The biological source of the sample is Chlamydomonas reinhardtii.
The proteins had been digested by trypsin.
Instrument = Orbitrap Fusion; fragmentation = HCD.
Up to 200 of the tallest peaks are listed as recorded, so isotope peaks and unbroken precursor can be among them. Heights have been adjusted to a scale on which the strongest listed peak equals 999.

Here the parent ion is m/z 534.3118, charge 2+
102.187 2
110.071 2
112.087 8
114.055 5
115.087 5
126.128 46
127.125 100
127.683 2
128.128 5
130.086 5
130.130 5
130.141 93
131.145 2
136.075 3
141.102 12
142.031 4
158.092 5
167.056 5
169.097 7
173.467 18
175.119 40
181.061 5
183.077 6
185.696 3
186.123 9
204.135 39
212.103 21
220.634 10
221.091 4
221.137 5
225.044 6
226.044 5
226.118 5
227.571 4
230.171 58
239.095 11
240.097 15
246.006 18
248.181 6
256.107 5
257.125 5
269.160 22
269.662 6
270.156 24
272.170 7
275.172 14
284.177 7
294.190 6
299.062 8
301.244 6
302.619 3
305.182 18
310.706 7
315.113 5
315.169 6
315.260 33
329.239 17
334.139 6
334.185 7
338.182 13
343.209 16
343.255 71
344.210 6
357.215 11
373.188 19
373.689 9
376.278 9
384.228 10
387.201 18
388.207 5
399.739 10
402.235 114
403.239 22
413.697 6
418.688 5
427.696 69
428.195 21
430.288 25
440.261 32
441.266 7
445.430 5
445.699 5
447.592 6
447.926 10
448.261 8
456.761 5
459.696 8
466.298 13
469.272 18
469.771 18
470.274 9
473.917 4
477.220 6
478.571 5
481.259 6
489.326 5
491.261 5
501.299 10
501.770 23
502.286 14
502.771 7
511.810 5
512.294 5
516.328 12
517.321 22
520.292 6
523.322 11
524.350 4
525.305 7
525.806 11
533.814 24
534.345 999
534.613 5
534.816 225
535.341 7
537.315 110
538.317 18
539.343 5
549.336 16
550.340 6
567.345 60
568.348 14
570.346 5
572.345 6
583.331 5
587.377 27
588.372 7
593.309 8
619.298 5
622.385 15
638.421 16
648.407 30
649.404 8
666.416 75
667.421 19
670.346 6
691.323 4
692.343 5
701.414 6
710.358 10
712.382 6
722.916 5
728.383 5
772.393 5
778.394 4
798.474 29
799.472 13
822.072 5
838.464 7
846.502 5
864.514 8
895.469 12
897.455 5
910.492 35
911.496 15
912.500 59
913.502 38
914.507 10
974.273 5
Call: [Acetyl]-ARPNPNK[TMT6plex] [good]
Calculated monoisotopic mass: 1066.6086 Da | Backbone bonds with an ion: 5 of 6 | Protein match: Photosystem II reaction center protein L (psbL, P32974) | Taxon: Chlamydomonas reinhardtii | Residues whose order the peaks leave open: P5-N6
Peak assignments: imm(R-NH3) 112.087 | b1 114.055 | reporter 126.128 | reporter 127.125 | reporter 128.128 | reporter 130.130 | reporter 130.141 | reporter 131.145 | whole tag 230.171 | b2 270.156 | y1 376.278 | y5^2 399.739 | y6-NH3^2 469.272 | y6-NH3^2 13C 469.771 | y6-NH3^2 13C2 470.274 | b4 481.259 | precursor-H2O^2 525.305 | precursor-NH3^2 525.806 | y3-NH3 570.346 | y3 587.377 | b6 692.343 | y4 701.414 | y5 798.474 | y5 13C 799.472